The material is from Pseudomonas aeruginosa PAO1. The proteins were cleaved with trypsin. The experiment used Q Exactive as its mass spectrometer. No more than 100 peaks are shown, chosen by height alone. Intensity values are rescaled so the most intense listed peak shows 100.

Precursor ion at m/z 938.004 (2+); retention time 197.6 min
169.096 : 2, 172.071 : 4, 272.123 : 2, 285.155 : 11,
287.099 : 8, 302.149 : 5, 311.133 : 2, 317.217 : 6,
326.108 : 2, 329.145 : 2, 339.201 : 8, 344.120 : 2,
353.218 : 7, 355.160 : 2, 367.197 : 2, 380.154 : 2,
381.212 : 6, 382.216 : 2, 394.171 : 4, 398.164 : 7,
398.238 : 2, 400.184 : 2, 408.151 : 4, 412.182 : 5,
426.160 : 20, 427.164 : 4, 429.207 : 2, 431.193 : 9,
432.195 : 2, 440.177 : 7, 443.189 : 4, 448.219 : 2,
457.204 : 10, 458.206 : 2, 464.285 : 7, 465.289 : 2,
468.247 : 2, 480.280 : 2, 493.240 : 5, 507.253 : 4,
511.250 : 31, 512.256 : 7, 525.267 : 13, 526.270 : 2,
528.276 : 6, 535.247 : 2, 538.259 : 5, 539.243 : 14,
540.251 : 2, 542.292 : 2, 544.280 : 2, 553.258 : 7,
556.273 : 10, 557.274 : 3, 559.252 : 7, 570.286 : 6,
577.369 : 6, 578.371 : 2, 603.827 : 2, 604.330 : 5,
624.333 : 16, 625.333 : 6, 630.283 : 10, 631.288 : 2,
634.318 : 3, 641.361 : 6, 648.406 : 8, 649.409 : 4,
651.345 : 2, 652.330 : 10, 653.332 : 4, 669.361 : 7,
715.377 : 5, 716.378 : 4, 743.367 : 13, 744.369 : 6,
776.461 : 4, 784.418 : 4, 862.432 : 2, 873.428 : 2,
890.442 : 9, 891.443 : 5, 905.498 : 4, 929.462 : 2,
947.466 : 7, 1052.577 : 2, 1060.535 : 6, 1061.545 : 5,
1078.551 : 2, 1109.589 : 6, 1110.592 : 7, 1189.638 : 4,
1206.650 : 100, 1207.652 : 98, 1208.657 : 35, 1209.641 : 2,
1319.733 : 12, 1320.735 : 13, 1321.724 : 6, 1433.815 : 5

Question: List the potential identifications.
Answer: VGDGNLLPGFEQALFGLK (0.99)

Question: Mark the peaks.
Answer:
172.071  internal GN
272.123  b3
285.155  internal GNL
287.099  internal DGN
302.149  internal PGF
311.133  b4-H2O
317.217  y3
329.145  b4
344.120  internal GDGN
398.238  internal GNLL
400.184  internal DGNL
426.160  b5-NH3
427.164  b5-NH3 M+1
431.193  internal PGFE
432.195  internal PGFE M+1
443.189  b5
464.285  y4
465.289  y4 M+1
528.276  a6
538.259  b6-H2O
539.243  b6-NH3
540.251  b6-NH3 M+1
556.273  b6
557.274  b6 M+1
559.252  internal PGFEQ
577.369  y5
578.371  y5 M+1
603.827  y11^2+
630.283  internal PGFEQA
631.288  internal PGFEQA M+1
641.361  a7
648.406  y6
649.409  y6 M+1
651.345  b7-H2O
652.330  b7-NH3
653.332  b7-NH3 M+1
669.361  b7
776.461  y7
905.498  y8
1052.577  y9
1109.589  y10
1110.592  y10 M+1
1206.650  y11
1207.652  y11 M+1
1208.657  y11 M+2
1319.733  y12
1320.735  y12 M+1

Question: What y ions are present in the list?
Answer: y3, y4, y5, y6, y7, y8, y9, y10, y11 and y12.